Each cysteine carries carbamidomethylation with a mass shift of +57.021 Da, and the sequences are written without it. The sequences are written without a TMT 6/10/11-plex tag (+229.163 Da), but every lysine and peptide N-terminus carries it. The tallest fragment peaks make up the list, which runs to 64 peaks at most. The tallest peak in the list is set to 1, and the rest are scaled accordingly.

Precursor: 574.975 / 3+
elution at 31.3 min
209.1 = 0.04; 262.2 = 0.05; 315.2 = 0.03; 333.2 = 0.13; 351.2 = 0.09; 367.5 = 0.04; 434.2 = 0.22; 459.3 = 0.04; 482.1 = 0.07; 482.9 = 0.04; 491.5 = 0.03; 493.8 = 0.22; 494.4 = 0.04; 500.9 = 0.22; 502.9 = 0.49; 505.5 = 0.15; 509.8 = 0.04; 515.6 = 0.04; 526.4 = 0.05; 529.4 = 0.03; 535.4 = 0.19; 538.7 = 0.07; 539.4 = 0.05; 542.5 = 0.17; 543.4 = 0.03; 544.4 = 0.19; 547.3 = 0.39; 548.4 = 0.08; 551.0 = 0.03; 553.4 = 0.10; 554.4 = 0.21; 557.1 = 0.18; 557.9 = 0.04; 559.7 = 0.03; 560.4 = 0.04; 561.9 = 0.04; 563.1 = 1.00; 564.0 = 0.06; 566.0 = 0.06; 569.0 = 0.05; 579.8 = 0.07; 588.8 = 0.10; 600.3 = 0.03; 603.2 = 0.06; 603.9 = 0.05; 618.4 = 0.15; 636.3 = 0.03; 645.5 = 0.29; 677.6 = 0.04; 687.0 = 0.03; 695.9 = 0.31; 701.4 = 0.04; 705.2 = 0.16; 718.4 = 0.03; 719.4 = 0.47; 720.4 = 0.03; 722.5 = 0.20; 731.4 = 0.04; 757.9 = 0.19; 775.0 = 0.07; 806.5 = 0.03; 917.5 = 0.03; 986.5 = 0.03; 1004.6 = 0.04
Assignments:
502.9: y10++
719.4: b5
547.3: y5
695.9: b12++
645.5: b11++ or y13-H2O++
434.2: y4
493.8: y10-H2O++
500.9: b8-H2O++
722.5: b13-H2O++
544.4: b9-H2O++ or y11-H2O++
618.4: y6 or b4
333.2: y3
553.4: y11++ or b9++
588.8: b10++
548.4: y5 isotope
775.0: b14++
262.2: y2
603.9: y12++
459.3: b7++
701.4: b5-H2O
1004.6: y10
731.4: b13++
509.8: b8++
806.5: y8
720.4: b5 isotope
917.5: b7
986.5: y10-H2O
315.2: y3-H2O
529.4: y5-H2O
Proposed peptide: ADTTTPTTSAITASR 0.99
Elemental formula: C68[13C]4H124N19[15N]O28
Monoisotopic mass: 1721.8998 Da
Explained intensity: 54%
Bond coverage: 9 of 14
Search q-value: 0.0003
Protein: Bromodomain-containing protein 3 (BRD3, Q15059)
Location: 246-260
Organism: Homo sapiens
Neutral mass: 1721.903 Da

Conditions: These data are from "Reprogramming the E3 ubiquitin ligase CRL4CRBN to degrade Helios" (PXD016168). The origin of the sample is Homo sapiens. Experimental condition: run type: fraction series; strain: Jurkat; material: cells; health: T-cell acute lymphoblastic leukemia cell line; time: 4 hours; tmt channels: vehicle (DMSO) x3, ALV1 1 µM, ALV2 1 µM; fraction: 7. Cleavage enzyme: trypsin. Measured on Orbitrap Fusion Lumos (CID). Fragment m/z values are accurate only to about 0.5.